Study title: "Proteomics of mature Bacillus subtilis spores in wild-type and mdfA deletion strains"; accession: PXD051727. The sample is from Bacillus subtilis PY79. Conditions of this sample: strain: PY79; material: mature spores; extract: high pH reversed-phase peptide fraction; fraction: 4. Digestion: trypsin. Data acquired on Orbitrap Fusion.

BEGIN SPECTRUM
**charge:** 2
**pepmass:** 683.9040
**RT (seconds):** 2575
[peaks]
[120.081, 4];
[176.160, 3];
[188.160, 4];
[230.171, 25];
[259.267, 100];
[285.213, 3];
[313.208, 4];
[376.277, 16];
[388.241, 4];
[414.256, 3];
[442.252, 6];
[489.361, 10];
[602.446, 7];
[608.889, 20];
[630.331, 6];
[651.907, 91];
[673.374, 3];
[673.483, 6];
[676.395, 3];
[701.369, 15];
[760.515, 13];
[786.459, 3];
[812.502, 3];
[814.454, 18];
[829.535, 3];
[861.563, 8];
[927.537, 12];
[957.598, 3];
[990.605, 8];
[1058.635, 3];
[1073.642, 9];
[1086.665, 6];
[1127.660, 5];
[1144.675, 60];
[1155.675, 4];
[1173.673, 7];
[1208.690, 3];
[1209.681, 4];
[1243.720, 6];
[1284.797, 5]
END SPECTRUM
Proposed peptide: (tmt)-M(ox)ETSALLK(tmt)
Conf.: 90%
Calculated mass: 1365.7943 Da | Explained intensity: 47% | Bonds covered: 7 of 7 | Protein's organism: Bacillus subtilis | Residues whose order the peaks leave open: none
Fragment matches: 376.277 (y1), 489.361 (y2), 602.446 (y3), 673.483 (y4), 760.515 (y5), 861.563 (y6), 990.605 (y7), 442.252 (b2-CH4SO), 630.331 (b4-CH4SO), 701.369 (b5-CH4SO), 814.454 (b6-CH4SO), 927.537 (b7-CH4SO), 651.907 (precursor-CH4SO^2+), 230.171 (tag ion)